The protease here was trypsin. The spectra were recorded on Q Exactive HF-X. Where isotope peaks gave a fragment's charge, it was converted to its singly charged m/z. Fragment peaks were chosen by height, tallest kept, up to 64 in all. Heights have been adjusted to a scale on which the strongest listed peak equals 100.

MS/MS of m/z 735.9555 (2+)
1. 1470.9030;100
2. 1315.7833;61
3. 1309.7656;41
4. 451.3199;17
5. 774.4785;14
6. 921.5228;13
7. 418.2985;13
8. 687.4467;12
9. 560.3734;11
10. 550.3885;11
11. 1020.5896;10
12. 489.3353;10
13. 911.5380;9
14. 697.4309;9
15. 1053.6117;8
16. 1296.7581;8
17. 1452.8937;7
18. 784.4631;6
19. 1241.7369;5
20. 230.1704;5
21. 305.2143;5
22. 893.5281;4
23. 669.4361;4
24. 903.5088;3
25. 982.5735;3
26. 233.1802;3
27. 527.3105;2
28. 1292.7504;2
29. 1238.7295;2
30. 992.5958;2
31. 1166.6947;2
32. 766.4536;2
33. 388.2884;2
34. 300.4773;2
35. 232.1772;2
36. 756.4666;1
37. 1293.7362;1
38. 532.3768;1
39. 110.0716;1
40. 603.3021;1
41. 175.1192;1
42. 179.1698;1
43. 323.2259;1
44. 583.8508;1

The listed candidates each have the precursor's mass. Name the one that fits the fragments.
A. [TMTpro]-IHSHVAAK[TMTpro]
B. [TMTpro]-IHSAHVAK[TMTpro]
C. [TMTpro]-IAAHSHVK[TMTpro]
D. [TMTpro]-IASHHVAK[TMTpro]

Which one? C, [TMTpro]-IAAHSHVK[TMTpro]. In terms of matched b and y ions, the counts are 5 for A, 5 for B, 15 for C and 7 for D.

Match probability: 0.99
Fragment ions:
precursor 1470.9030
y1 451.3199
y4 774.4785
b6 921.5228
b1 418.2985
y3 687.4467
b3 560.3734
y2 550.3885
b7 1020.5896
b2 489.3353
y5 911.5380
b4 697.4309
y7 1053.6117
b5 784.4631
intact tag 305.2143
y5-18 893.5281
y3-18 669.4361
b6-18 903.5088
y6 982.5735
y7^2 527.3105
a7 992.5958
b5-18 766.4536
y4-18 756.4666
a3 532.3768
immonium H 110.0716